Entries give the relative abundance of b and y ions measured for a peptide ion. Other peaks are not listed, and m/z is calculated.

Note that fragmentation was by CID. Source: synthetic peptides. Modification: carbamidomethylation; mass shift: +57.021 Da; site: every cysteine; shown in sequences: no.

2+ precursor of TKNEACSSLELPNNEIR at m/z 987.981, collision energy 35
[288.203:2] (y2),
[344.193:1] (b3),
[417.246:2] (y3),
[439.687:1] (b8++),
[473.235:2] (b4),
[496.229:1] (b9++),
[531.289:2] (y4),
[544.273:3] (b5),
[549.301:1] (y9++),
[617.293:1] (b11++),
[636.333:1] (y11++),
[645.331:3] (y5),
[704.303:4] (b6),
[716.348:1] (y12++),
[742.384:100] (y6),
[791.335:3] (b7),
[844.383:1] (b15++),
[855.468:42] (y7),
[873.410:2] (y15++),
[878.367:4] (b8),
[984.511:1] (y8),
[991.451:1] (b9),
[1097.595:11] (y9),
[1120.494:18] (b10),
[1184.627:11] (y10),
[1233.578:46] (b11),
[1271.659:16] (y11),
[1330.631:1] (b12),
[1431.690:13] (y12),
[1444.674:1] (b13),
[1502.727:9] (y13),
[1558.717:1] (b14),
[1631.769:3] (y14),
[1687.759:3] (b15),
[1745.812:4] (y15),
[1800.843:3] (b16),
[1873.907:1] (y16)

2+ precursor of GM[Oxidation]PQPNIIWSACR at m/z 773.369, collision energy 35
[302.117:1] (b3),
[335.150:1] (y2),
[406.187:1] (y3),
[430.175:3] (b4),
[453.237:1] (y7++),
[493.219:3] (y4),
[510.258:1] (y8++),
[527.228:1] (b5),
[558.785:1] (y9++),
[622.814:1] (y10++),
[641.271:1] (b6),
[671.340:100] (y11++),
[679.298:4] (y5),
[744.858:2] (y12++),
[754.355:3] (b7),
[792.382:4] (y6),
[867.439:2] (b8),
[905.466:1] (y7),
[1019.509:1] (y8),
[1053.519:2] (b9),
[1116.562:21] (y9),
[1140.551:1] (b10),
[1211.588:1] (b11),
[1244.620:1] (y10),
[1341.673:6] (y11),
[1371.618:1] (b12)

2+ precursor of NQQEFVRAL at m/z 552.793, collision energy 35
[203.139:6] (y2),
[243.109:28] (b2),
[303.192:1] (y5++),
[359.240:88] (y3),
[371.167:14] (b3),
[431.743:4] (y7++),
[451.728:52] (b7++),
[458.309:33] (y4),
[487.246:100] (b8++),
[495.772:7] (y8++),
[500.210:23] (b4),
[605.377:42] (y5),
[647.278:12] (b5),
[734.420:43] (y6),
[746.347:31] (b6),
[862.478:74] (y7),
[902.448:16] (b7),
[973.485:3] (b8),
[990.537:1] (y8)

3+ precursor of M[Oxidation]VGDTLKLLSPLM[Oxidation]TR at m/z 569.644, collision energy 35
[175.119:2] (y1),
[212.105:1] (y3++),
[247.111:8] (b2),
[268.647:2] (y4++),
[276.167:3] (y2),
[304.133:3] (b3),
[317.173:38] (y5++),
[360.689:32] (y6++),
[381.197:3] (b7++),
[417.231:3] (y7++),
[419.159:7] (b4),
[423.202:12] (y3),
[437.739:24] (b8++),
[473.773:7] (y8++),
[494.281:41] (b9++),
[520.207:15] (b5),
[536.286:20] (y4),
[537.797:63] (b10++),
[537.821:63] (y9++),
[594.363:8] (y10++),
[633.291:98] (b6),
[633.339:98] (y5),
[642.865:5] (b12++),
[644.886:17] (y11++),
[702.400:20] (y12++),
[716.383:7] (b13++),
[720.371:100] (y6),
[730.911:56] (y13++),
[761.386:21] (b7),
[780.445:13] (y14++),
[833.455:11] (y7),
[874.470:21] (b8),
[946.539:4] (y8),
[987.554:12] (b9),
[1074.586:11] (b10),
[1074.634:11] (y9),
[1187.718:1] (y10),
[1431.759:1] (b13)

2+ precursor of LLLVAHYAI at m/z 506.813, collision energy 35
[203.139:2] (y2),
[227.175:43] (b2),
[252.134:1] (y4++),
[324.216:1] (b6++),
[337.187:1] (y6++),
[340.259:20] (b3),
[366.202:3] (y3),
[393.729:12] (y7++),
[405.747:3] (b7++),
[439.328:12] (b4),
[441.266:49] (b8++),
[450.271:3] (y8++),
[510.365:1] (b5),
[574.298:29] (y5),
[647.424:4] (b6),
[673.367:38] (y6),
[786.451:100] (y7),
[810.487:5] (b7),
[881.524:62] (b8),
[899.535:4] (y8)

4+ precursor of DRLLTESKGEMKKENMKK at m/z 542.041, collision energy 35
[174.102:1] (y4+++),
[217.116:3] (y5+++),
[272.135:5] (b2),
[275.208:6] (y2),
[300.179:3] (b5++),
[302.513:2] (y7+++),
[315.178:2] (b8+++),
[325.171:2] (y5++),
[334.186:1] (b9+++),
[346.193:1] (y8+++),
[377.200:2] (b10+++),
[385.219:7] (b3),
[389.207:17] (y9+++),
[389.218:17] (y6++),
[406.248:4] (y3),
[420.880:1] (b11+++),
[450.913:9] (y11+++),
[453.265:4] (y7++),
[463.578:10] (b12+++),
[472.264:6] (b8++),
[498.303:31] (b4),
[500.775:19] (b9++),
[518.786:33] (y8++),
[520.291:25] (y4),
[522.937:25] (y13+++),
[549.291:12] (b14+++),
[556.620:8] (y14+++),
[565.296:29] (b10++),
[583.307:8] (y9++),
[587.305:6] (b15+++),
[594.315:14] (y15+++),
[599.351:20] (b5),
[611.818:91] (y10++),
[630.816:21] (b11++),
[630.985:21] (b16+++),
[649.334:29] (y5),
[675.865:22] (y11++),
[684.043:12] (y17+++),
[694.864:54] (b12++),
[719.381:15] (y12++),
[728.394:100] (b6),
[758.911:3] (b13++),
[777.429:13] (y6),
[783.903:3] (y13++),
[815.426:28] (b7),
[823.433:2] (b14++),
[834.426:4] (y14++),
[880.454:5] (b15++),
[905.524:1] (y7),
[943.521:8] (b8),
[945.974:20] (b16++),
[947.510:11] (y16++),
[1000.542:1] (b9),
[1025.561:1] (y17++),
[1036.564:1] (y8),
[1129.585:1] (b10),
[1165.607:1] (y9),
[1222.628:1] (y10),
[1260.625:1] (b11),
[1388.720:1] (b12)

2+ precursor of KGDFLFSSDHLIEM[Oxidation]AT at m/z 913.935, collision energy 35
[301.151:3] (b3),
[338.138:3] (y3),
[448.219:2] (b4),
[467.181:5] (y4),
[473.221:1] (y8++),
[499.235:1] (b9++),
[516.737:2] (y9++),
[560.253:1] (y10++),
[561.303:8] (b5),
[567.764:9] (b10++),
[580.265:5] (y5),
[624.306:18] (b11++),
[680.848:11] (b12++),
[690.329:2] (y12++),
[693.349:3] (y6),
[708.372:16] (b6),
[745.370:39] (b13++),
[763.863:1] (y13++),
[795.404:9] (b7),
[818.887:55] (b14++),
[830.408:12] (y7),
[854.406:100] (b15++),
[882.436:68] (b8),
[945.435:2] (y8),
[997.463:16] (b9),
[1032.467:6] (y9),
[1119.499:16] (y10),
[1134.521:16] (b10),
[1247.605:30] (b11),
[1266.567:11] (y11),
[1360.690:52] (b12),
[1379.651:3] (y12),
[1489.732:16] (b13),
[1526.720:6] (y13),
[1636.768:1] (b14),
[1641.746:1] (y14),
[1698.768:3] (y15),
[1707.805:1] (b15)

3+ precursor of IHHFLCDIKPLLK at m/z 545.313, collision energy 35
[187.144:1] (y3++),
[251.150:19] (b2),
[260.197:1] (y2),
[268.142:1] (b4++),
[324.684:1] (b5++),
[356.260:7] (y6++),
[373.281:1] (y3),
[388.209:3] (b3),
[404.700:1] (b6++),
[413.773:2] (y7++),
[462.213:5] (b7++),
[470.334:8] (y4),
[493.789:3] (y8++),
[518.755:2] (b8++),
[535.278:3] (b4),
[550.331:1] (y9++),
[582.803:1] (b9++),
[598.429:4] (y5),
[623.865:13] (y10++),
[631.329:1] (b10++),
[648.362:2] (b5),
[687.871:1] (b11++),
[692.394:100] (y11++),
[711.513:3] (y6),
[744.413:8] (b12++),
[760.924:2] (y12++),
[808.392:1] (b6),
[826.540:2] (y7),
[923.419:5] (b7),
[986.570:1] (y8),
[1036.503:2] (b8),
[1099.654:2] (y9),
[1164.598:1] (b9),
[1246.723:1] (y10),
[1261.651:1] (b10)